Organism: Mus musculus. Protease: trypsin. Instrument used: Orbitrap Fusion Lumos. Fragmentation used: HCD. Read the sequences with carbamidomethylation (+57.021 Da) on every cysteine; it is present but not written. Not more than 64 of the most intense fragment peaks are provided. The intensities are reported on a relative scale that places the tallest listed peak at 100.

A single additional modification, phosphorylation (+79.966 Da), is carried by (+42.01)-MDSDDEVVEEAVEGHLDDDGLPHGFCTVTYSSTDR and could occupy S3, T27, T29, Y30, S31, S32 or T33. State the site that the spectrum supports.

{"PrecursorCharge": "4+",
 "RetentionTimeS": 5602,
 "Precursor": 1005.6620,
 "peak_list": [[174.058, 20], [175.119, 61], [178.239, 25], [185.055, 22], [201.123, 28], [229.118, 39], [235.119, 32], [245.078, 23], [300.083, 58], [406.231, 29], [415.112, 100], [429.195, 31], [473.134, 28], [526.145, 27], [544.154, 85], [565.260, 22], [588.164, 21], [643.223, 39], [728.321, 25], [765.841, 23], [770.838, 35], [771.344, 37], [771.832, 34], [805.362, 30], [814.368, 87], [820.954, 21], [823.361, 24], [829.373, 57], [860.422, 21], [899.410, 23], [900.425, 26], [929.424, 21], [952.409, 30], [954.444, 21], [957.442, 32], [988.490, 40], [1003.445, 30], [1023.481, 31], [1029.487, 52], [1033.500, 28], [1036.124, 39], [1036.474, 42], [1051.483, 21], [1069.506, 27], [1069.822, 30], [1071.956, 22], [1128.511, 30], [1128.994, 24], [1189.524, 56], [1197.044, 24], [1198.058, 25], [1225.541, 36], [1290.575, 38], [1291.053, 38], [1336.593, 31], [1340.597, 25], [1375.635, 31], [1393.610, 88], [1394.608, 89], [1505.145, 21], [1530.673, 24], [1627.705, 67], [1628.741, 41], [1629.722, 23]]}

The peptide is (+42.01)-MDS(+79.97)DDEVVEEAVEGHLDDDGLPHGFCTVTYSSTDR; the site is S3. When tested against y14^2+ at 814.368, y12 at 1393.610 and y14 at 1627.705, the placement at S3 holds and the placement at T27 does not. When tested against y14^2+ at 814.368, y12 at 1393.610 and y14 at 1627.705, the placement at S3 holds and the placement at T29 does not. The evidence from y14^2+ at 814.368, y12 at 1393.610 and y14 at 1627.705 fits S3 and not Y30.

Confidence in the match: 99%
Ions assigned:
y12 isotope 1394.608
y12 1393.610
y14^2+ 814.368
y14 1627.705
y1 175.119
y7 829.373
y10 1189.524
y9 1029.487
y28^3+ 1036.124
y22^2+ 1225.541
y11 1336.593
y14-H2O^2+ 805.362
y20^2+ 1128.511
b4-H3PO4 473.134
y6 728.321
y13 1530.673
y21^2+ 1197.044
y13^2+ 765.841
y16^2+ 899.410
y5 565.260
y19^2+ 1071.956
b5-H3PO4 588.164
b1 174.058